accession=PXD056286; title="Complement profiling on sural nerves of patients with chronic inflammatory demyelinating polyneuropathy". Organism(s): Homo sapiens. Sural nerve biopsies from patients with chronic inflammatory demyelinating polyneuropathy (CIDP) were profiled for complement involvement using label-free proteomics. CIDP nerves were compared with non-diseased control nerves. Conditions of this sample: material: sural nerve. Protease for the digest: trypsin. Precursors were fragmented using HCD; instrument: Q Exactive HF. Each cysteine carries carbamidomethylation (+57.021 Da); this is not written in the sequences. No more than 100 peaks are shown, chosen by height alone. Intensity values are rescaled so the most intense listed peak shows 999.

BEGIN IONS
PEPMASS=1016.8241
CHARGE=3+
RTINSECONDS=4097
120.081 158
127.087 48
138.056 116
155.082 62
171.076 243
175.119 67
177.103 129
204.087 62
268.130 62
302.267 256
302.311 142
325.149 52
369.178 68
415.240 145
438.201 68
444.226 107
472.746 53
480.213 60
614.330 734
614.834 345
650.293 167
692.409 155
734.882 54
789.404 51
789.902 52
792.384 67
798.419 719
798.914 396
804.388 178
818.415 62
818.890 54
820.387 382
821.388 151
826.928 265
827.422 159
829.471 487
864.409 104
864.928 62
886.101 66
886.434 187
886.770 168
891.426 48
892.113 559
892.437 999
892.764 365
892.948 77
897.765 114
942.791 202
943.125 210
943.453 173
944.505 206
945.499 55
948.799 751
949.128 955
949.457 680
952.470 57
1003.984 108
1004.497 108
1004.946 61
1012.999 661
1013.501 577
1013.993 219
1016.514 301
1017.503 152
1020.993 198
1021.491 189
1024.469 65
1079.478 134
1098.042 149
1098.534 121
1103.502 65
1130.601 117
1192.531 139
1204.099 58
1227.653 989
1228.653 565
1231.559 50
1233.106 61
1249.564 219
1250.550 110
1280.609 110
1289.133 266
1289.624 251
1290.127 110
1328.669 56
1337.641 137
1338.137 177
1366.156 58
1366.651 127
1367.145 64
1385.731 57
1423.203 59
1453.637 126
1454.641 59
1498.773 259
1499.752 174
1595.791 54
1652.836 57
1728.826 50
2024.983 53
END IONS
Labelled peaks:
| m/z | ion |
|---|---|
| 175.119 | y1 +R |
| 692.409 | y6 |
| 829.471 | y7 +H |
| 415.240 | y7^2 |
| 944.505 | y8 +D |
| 472.746 | y8^2 |
| 1130.601 | y10 +SV |
| 1227.653 | y11 +P |
| 614.330 | y11^2 |
| 1385.731 | y13 +GT |
| 1498.773 | y14 +P(+15.99) |
| 1595.791 | y15 +P |
| 798.419 | y15^2 |
| 1652.836 | y16 +G |
| 826.928 | y16^2 |
| 892.437 | y17^2 +M |
| 2024.983 | y20 +PGS |
| 1012.999 | y20^2 |
| 1098.042 | y22^2 +GL |
| 1204.099 | y24^2 +PD |
| 1289.133 | y26^2 +P(+15.99)G |
| 1366.156 | y28^2 +GP |
| 948.799 | y29^3 +P(+15.99) |
| 1024.469 | b11 |
| 1453.637 | b16 |
| 1337.641 | b28^2 |
| 789.404 | y15-18^2 |
| 818.415 | y16-17^2 |
| 1003.984 | y20-18^2 |
| 1280.609 | y26-17^2 |
| 1328.669 | y27-18^2 |
| 177.103 | a2 |
| 127.087 | internal-GP-28 |
| 155.082 | internal-GP |
| 171.076 | internal-P(+15.99)G |
| 268.130 | internal-P(+15.99)GP |
| 325.149 | internal-GPP(+15.99)G |
| 369.178 | internal-PP(+15.99)GT |
| 438.201 | internal-P(+15.99)GPP(+15.99)G |
| 480.213 | internal-PP(+15.99)GPD |
| 120.081 | imm. F |
| 614.834 | y11^2+i |
| 789.902 | y15-18^2+i |
| 827.422 | y16^2+i |
| 949.128 | y29^3+i |
| 949.457 | y29^3+2i |
| 1013.501 | y20^2+i |
| 1098.534 | y22^2+i |
| 1228.653 | y11+i |
| 1289.624 | y26^2+i |
| 1290.127 | y26^2+2i |
| 1338.137 | b28^2+i |
| 1366.651 | y28^2+i |
| 1367.145 | y28^2+2i |
| 1454.641 | b16+i |
Possible identities:
  GFP(+15.99)GPP(+15.99)GPDGLPGSMGPP(+15.99)GTPSVDHGFLVTR	medium